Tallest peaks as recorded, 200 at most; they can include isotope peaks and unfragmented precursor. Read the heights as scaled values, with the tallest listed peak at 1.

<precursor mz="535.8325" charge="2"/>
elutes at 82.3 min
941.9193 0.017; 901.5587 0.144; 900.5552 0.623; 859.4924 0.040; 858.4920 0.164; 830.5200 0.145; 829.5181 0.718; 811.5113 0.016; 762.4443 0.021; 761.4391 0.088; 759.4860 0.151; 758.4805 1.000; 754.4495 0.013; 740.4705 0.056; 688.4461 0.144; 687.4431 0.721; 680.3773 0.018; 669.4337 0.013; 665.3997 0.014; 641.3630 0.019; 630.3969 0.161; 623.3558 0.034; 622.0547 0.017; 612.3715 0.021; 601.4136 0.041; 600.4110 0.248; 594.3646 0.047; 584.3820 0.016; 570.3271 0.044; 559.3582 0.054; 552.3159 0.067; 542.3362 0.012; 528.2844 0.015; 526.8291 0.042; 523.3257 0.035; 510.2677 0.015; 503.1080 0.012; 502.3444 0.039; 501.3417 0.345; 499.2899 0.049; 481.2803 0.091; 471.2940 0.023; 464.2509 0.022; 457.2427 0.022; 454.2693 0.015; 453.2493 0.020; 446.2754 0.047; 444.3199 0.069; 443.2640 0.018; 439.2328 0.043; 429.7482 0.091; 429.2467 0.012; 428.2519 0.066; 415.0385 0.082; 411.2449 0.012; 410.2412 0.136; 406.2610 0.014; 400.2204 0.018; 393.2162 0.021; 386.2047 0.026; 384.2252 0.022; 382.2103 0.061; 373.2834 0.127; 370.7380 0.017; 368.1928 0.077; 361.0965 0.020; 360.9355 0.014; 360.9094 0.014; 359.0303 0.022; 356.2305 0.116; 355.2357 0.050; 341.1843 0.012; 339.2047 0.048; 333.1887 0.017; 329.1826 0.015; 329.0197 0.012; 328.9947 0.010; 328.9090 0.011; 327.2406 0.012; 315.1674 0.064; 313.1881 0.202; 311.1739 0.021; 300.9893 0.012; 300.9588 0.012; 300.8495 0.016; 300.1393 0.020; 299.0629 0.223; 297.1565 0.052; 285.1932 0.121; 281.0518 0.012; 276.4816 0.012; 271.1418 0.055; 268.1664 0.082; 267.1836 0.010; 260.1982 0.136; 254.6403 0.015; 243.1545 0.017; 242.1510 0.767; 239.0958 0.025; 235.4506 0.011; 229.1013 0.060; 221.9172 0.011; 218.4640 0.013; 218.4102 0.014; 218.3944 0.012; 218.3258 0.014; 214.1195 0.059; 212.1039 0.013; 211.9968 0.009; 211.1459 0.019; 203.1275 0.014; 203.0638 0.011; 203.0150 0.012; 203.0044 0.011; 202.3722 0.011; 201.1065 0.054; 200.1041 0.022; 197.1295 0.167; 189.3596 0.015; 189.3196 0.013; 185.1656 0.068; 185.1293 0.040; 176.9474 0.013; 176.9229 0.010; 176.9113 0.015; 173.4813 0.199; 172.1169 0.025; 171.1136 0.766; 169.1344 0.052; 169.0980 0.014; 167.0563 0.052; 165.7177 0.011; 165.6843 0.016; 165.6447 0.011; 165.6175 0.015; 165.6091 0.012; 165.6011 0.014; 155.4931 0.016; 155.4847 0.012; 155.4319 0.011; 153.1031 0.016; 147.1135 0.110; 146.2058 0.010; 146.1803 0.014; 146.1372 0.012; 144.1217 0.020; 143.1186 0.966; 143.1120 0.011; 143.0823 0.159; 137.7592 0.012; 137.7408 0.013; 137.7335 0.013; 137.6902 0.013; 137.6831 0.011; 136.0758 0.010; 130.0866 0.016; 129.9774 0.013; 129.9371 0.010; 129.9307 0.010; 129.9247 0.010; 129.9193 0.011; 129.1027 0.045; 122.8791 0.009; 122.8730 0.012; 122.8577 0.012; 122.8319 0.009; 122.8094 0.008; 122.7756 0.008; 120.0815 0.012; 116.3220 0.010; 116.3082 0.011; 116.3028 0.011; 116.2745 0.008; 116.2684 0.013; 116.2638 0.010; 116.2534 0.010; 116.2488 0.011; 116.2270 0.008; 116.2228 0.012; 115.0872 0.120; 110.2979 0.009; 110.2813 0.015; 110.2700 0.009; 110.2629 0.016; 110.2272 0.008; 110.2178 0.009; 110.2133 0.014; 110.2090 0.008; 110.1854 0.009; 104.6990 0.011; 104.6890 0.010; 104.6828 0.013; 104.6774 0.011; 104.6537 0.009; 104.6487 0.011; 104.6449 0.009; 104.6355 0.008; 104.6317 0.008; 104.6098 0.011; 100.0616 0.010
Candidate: GLAAASVGALLK
Probability correct: 99%
PTMs: none | Elemental formula: C48H87N13O14 | Monoisotopic mass: 1069.6495 Da | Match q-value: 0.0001 | Organism: Nitratidesulfovibrio vulgaris | Observed mass: 1069.650 Da
Fragment annotation: {"115.0872": "internal AA-CO", "129.1027": "y1-H2O", "130.0866": "y1-NH3", "143.0823": "internal AA", "143.1186": "a2", "144.1217": "a2 isotope", "147.1135": "y1", "153.1031": "b2-H2O", "171.1136": "b2", "172.1169": "b2 isotope", "185.1293": "internal LA", "214.1195": "internal AAA", "242.1510": "b3", "243.1545": "b3 isotope", "260.1982": "y2", "285.1932": "a4", "313.1881": "b4", "315.1674": "internal ASVG", "329.1826": "internal AASV", "355.2357": "internal GALL", "356.2305": "a5", "370.7380": "y8-H2O++", "373.2834": "y3", "384.2252": "b5", "406.2610": "y9-H2O++", "444.3199": "y4", "453.2493": "b6-H2O", "501.3417": "y5", "502.3444": "y5 isotope", "526.8291": "p-H2O++", "542.3362": "a7", "552.3159": "b7-H2O", "570.3271": "b7", "600.4110": "y6", "601.4136": "y6 isotope", "669.4337": "y7-H2O", "680.3773": "b9-H2O", "687.4431": "y7", "688.4461": "y7 isotope", "740.4705": "y8-H2O", "758.4805": "y8", "759.4860": "y8 isotope", "811.5113": "y9-H2O", "829.5181": "y9", "830.5200": "y9 isotope", "900.5552": "y10", "901.5587": "y10 isotope"}

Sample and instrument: In terms of species, the sample is from Nitratidesulfovibrio vulgaris str. Hildenborough. Experimental condition: strain: Hildenborough DSM 644; material: whole cell pellet; treatment: no sulfamethoxazole; dose: 0 µM; medium: hydrogen, acetate, sulfate; time: day 31, late stationary phase; extract: tryptic digest of crude extract. The proteins had been digested by trypsin. Note that the data were acquired on Orbitrap Fusion with HCD fragmentation.